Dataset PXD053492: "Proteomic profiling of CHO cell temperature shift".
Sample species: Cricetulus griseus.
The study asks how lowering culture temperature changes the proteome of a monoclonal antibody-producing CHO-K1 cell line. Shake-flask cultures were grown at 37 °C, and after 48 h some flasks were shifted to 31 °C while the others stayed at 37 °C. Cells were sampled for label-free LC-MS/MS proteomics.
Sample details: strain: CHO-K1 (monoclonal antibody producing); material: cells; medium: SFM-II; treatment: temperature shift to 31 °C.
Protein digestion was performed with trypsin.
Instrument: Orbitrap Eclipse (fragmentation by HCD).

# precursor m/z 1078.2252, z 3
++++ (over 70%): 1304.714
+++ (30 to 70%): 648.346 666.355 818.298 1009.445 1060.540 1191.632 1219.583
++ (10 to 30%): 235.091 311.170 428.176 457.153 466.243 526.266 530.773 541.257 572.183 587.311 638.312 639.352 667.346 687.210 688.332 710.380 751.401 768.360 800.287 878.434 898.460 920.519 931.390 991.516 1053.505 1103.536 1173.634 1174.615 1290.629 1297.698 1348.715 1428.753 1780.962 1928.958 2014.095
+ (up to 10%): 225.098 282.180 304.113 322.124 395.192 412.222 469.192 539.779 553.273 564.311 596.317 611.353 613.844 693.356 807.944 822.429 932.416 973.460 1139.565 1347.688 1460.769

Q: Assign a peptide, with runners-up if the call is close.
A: SHIQSLPDLSLLPNVTGGLAPLPSAGDLFSTD (prob. 99%)

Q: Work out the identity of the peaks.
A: 235.091 [y2+] | 322.124 [y3+] | 469.192 [y4+] | 1009.445 [y10+] | 1219.583 [y12+] | 1290.629 [y13+] | 1928.958 [y20+] | 225.098 [b2+] | 466.243 [b4+] | 553.273 [b5+] | 666.355 [b6+] | 878.434 [b8+] | 991.516 [b9+] | 539.779 [b10++] | 1191.632 [b11+] | 596.317 [b11++] | 1304.714 [b12+] | 807.944 [b15++] | 2014.095 [b20+] | 304.113 [y3-H2O+] | 648.346 [b6-H2O+] | 1060.540 [b10-H2O+] | 530.773 [b10-H2O++] | 1173.634 [b11-H2O+] | 1174.615 [b11-NH3+] | 587.311 [b11-H2O++] | 282.180 [internal LAP] | 311.170 [internal PNV] | 428.176 [internal PSAGD] | 541.257 [internal PSAGDL]

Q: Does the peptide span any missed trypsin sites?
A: No.